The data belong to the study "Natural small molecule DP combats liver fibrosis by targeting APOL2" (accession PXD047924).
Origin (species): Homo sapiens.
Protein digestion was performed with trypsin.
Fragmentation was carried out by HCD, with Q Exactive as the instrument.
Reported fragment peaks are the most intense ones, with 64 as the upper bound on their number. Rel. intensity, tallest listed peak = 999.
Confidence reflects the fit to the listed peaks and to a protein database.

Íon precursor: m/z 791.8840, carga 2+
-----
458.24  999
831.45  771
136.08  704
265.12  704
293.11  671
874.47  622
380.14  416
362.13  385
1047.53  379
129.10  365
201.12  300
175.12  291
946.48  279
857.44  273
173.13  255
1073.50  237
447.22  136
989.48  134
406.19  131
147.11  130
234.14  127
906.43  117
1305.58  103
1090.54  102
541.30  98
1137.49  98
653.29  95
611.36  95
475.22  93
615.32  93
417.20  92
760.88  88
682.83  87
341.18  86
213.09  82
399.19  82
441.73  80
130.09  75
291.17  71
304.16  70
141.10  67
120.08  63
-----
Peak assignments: 147.11 = y1, 291.17 = y3, 406.19 = y4, 874.47 = y8, 989.48 = y9, 1090.54 = y10, 293.11 = b2, 380.14 = b3, 129.10 = y1-H2O, 130.09 = y1-NH3, 857.44 = y8-NH3, 1073.50 = y10-NH3, 362.13 = b3-H2O, 475.22 = b4-H2O, 265.12 = a2, 173.13 = int. SL-CO, 201.12 = int. SL, 213.09 = int. DP, 417.20 = int. SLTD, 136.08 = Imm-Y
Likeliest peptide: YESLTDPSK(carb)LDSGK (confidence 90%)
PTMs: carbamylation on K9 | Chemical formula: C67H107N17O27 | Monoisotopic mass: 1581.7522 Da | Bonds covered: 8 of 13 | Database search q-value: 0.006 | Neutral mass: 1581.753 Da | Order not shown by the fragments: Y1-E2, P7-L10, S12-G13